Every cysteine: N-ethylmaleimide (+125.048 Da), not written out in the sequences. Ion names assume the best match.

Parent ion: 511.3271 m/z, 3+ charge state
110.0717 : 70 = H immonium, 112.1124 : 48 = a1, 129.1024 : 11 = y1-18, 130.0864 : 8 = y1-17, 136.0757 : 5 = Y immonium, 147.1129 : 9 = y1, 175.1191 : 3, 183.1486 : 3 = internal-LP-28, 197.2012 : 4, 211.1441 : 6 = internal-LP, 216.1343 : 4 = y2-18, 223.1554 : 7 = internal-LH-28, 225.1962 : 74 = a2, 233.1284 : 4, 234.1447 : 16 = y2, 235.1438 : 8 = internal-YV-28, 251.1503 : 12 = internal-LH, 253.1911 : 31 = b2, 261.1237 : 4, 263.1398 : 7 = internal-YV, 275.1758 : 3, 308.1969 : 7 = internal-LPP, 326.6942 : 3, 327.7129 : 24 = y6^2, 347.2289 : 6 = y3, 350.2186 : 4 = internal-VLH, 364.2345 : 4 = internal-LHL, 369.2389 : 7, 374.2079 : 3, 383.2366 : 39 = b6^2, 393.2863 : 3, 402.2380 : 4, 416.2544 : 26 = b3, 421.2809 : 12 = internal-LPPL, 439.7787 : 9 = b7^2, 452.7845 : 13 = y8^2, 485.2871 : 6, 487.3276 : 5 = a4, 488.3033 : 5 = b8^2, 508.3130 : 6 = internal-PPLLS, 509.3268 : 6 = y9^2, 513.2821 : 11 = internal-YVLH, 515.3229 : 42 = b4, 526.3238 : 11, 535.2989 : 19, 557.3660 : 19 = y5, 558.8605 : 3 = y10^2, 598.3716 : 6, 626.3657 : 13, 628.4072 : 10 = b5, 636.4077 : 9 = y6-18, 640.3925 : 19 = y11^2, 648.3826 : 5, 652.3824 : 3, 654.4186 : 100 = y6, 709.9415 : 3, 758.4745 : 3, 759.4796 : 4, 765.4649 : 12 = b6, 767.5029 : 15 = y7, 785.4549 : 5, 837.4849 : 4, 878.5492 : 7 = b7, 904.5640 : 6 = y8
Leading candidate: (+26)-LLYVLHLPPLLSK - 0.85
Mods: an acetaldehyde adduct on the N-terminus; Explained intensity: 86%; Bond coverage: 10 of 12; Protein match: GH16847p (Tbc1d8-9, Q9VP46); Observed mass: 1530.959 Da

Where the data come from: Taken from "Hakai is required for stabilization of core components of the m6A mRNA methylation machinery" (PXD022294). Sample: Drosophila melanogaster. The sample was digested using trypsin. The instrument was Q Exactive Plus, and the fragmentation method was HCD.